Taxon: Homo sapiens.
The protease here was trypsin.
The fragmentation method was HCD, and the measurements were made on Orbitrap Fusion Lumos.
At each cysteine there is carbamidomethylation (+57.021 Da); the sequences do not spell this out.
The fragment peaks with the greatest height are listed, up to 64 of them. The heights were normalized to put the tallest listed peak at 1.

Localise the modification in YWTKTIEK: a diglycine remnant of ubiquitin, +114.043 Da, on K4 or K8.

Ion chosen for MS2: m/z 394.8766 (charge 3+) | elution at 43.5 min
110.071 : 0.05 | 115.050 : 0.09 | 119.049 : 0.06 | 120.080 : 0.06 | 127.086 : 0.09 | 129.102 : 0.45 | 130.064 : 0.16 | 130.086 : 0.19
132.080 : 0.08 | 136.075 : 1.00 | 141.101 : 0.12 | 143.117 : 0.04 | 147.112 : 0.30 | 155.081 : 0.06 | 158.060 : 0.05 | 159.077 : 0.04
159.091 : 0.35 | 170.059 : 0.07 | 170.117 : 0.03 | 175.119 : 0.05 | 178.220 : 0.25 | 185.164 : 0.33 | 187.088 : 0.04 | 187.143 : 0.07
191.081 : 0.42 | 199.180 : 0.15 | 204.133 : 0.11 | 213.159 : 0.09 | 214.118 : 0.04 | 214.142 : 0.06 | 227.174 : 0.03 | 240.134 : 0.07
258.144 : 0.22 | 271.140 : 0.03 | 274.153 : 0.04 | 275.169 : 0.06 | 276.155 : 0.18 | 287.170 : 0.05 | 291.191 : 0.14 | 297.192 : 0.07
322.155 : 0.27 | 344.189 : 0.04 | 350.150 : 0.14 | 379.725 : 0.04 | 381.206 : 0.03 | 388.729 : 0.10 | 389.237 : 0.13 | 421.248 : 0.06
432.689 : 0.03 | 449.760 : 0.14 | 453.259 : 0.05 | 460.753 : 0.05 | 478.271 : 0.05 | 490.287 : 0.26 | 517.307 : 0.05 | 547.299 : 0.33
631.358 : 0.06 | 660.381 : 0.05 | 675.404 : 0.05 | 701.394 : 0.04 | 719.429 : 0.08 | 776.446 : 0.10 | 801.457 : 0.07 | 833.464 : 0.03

The ion evidence from y1 at 147.112, y2 at 276.155 and y4 at 490.287 matches a modified K4 and not a modification on K8. The modification is on K4: YWTK(+114.04)TIEK.

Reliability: 0.99
Peak identities: immonium Y 136.075, y1-H2O 129.102, immonium W 159.091, y1 147.112, a2 322.155, y4 490.287, y2-H2O 258.144, y1-NH3 130.086, y2 276.155, b2 350.150, y3 389.237, y6 833.464